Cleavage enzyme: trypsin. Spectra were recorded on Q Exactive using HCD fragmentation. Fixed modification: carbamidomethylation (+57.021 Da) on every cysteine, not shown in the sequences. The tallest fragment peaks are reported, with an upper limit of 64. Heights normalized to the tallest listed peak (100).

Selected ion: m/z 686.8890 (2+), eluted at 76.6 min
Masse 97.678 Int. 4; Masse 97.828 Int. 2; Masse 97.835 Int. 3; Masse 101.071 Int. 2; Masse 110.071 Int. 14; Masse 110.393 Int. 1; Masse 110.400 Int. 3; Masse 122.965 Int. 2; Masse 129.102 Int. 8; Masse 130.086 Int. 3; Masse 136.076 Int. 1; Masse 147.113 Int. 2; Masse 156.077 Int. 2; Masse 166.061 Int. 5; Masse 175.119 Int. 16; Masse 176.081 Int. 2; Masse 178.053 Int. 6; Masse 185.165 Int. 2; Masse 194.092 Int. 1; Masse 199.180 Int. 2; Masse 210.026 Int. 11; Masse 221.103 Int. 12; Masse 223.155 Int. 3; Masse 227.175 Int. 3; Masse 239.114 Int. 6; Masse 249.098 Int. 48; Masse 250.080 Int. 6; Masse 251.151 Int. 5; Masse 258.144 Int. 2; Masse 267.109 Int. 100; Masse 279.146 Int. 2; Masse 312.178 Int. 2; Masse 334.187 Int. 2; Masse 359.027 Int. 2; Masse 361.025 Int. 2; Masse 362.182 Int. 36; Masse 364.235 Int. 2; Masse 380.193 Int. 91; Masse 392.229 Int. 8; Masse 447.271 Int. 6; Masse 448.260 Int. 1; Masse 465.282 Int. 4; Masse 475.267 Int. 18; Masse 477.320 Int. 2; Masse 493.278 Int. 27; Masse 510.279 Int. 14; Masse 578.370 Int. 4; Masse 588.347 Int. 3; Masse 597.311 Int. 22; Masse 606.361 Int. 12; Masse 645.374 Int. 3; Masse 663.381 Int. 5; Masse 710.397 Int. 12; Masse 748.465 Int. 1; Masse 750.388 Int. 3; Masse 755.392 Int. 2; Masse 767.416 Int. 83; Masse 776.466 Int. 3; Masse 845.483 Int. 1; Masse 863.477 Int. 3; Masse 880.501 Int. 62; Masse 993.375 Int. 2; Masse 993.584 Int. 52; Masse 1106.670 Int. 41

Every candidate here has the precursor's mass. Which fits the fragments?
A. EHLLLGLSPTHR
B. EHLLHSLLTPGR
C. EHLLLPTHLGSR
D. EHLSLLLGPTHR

A: EHLLLGLSPTHR. b and y ions matched in the spectrum: 15 for A, 7 for B, 9 for C and 7 for D.

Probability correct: 0.99
Annotated peaks: 175.119 -> y(1); 312.178 -> y(2); 510.279 -> y(4); 597.311 -> y(5); 710.397 -> y(6); 767.416 -> y(7); 880.501 -> y(8); 993.584 -> y(9); 1106.670 -> y(10); 267.109 -> b(2); 380.193 -> b(3); 493.278 -> b(4); 606.361 -> b(5); 663.381 -> b(6); 776.466 -> b(7); 750.388 -> y(7)-NH3; 863.477 -> y(8)-NH3; 249.098 -> b(2)-H2O; 362.182 -> b(3)-H2O; 475.267 -> b(4)-H2O; 588.347 -> b(5)-H2O; 645.374 -> b(6)-H2O; 845.483 -> b(8)-H2O; 239.114 -> a(2); 465.282 -> a(4); 578.370 -> a(5); 199.180 -> int. LL-CO; 223.155 -> int. HL-CO; 227.175 -> int. LL; 251.151 -> int. HL; 258.144 -> int. GLS; 364.235 -> int. HLL; 477.320 -> int. HLLL; 110.071 -> immonium H